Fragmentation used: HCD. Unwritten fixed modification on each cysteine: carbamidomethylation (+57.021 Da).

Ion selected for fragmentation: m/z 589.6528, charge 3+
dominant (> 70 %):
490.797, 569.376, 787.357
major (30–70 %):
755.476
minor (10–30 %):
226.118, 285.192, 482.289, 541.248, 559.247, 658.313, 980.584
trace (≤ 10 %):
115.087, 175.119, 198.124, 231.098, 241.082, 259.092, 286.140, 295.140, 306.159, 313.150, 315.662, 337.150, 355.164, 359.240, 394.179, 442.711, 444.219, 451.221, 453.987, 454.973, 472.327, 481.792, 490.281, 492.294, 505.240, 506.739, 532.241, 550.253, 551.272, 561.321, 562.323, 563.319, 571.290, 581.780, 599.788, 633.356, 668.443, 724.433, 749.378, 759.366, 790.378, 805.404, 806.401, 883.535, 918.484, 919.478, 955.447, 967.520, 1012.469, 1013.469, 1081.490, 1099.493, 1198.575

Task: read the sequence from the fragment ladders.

The precursor ion at m/z 589.6528 carries charge 3+, so its neutral mass is 1765.937 Da.

y fragments, read from the C-terminus, starting with one water and one proton (19.018):
y1 175.119: +156.101 = R
y3 359.240: +184.121 = perhaps A + L/I (order unknown)
y4 472.327: +113.087 = L/I
y5 569.376: +97.049 = P
y6 668.443: +99.067 = V
y7 755.476: +87.033 = S
y8 883.535: +128.059 = Q
y9 980.584: +97.049 = P
Last y ion to whole peptide (MH+): 786.36 = residues not identified by this step

b series read N-terminus first; origin at a proton (1.007):
b? 444.219: +443.212 = residues not identified by this step
b? 559.247: +115.028 = D
b? 658.313: +99.066 = V
b? 787.357: +129.044 = E
b? 1012.469: +225.112 = perhaps P + Q (order unknown)
b? 1099.493: +87.024 = S
b? 1198.575: +99.082 = V

Putting the steps together: <gap 443.212>DVEPQSVPL<gap 184.121>R. This is not a full sequence. Mass does not tell L from I, so L stands for either.

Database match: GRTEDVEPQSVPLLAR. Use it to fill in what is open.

GRTE accounts for the 443.212 gap (calc. 443.213).
LA accounts for the 184.121 gap (calc. 184.121).
Calculated mass 1765.932 Da; observed 1765.937 Da.

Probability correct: 0.99
Annotated peaks: 175.12 is y1; 198.12 is internal-PQ-CO; 226.12 is internal-PQ; 231.10 is internal-TE; 285.19 is y5^2+; 295.14 is internal-PQS-H2O; 313.15 is internal-PQS; 359.24 is y3; 394.18 is b7^2+; 442.71 is b8^2+; 444.22 is b4; 472.33 is y4; 481.79 is y9-H2O^2+; 482.29 is y9-NH3^2+; 490.80 is y9^2+; 506.74 is b9^2+; 541.25 is b10-H2O^2+; 550.25 is b10^2+; 559.25 is b5; 569.38 is y5; 599.79 is b11^2+; 658.31 is b6; 668.44 is y6; 755.48 is y7; 759.37 is a7; 787.36 is b7; 883.54 is y8; 980.58 is y9; 1012.47 is b9; 1081.49 is b10-H2O; 1099.49 is b10; 1198.58 is b11